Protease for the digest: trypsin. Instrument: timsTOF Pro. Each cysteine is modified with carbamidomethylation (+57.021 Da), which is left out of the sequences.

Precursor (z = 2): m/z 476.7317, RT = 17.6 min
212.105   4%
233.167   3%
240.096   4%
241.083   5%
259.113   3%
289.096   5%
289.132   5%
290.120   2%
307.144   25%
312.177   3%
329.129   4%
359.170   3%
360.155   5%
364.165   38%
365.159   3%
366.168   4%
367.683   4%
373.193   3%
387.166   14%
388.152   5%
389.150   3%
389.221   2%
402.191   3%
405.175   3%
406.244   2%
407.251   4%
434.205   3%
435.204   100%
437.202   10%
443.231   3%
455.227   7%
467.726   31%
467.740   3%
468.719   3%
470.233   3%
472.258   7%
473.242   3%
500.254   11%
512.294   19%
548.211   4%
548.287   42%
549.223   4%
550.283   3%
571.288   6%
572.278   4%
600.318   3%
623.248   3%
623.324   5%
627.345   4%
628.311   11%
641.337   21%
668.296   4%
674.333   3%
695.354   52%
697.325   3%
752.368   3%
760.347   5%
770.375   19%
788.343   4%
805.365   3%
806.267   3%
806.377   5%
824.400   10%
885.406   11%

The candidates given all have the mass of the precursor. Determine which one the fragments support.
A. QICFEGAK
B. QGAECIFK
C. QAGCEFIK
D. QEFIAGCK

(D)
Number of matched b and y ions: 1 for A, 1 for B, 1 for C and 7 for D.

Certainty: confident
Matched peaks: 435.204 [y4]; 695.354 [y6]; 548.287 [y5]; 364.165 [y3]; 467.726 [parent-H2O++]; 307.144 [y2]; 387.166 [b3-H2O]; 500.254 [b4-H2O]; 628.311 [b6-H2O]; 824.400 [y7]; 571.288 [b5-H2O]; 241.083 [b2-NH3]; 289.132 [y2-H2O]; 388.152 [b3-NH3]; 289.096 [int. AGC]; 240.096 [b2-H2O]; 788.343 [b7-H2O]; 572.278 [b5-NH3]; 405.175 [b3]; 389.221 [int. FIAG]; 290.120 [y2-NH3]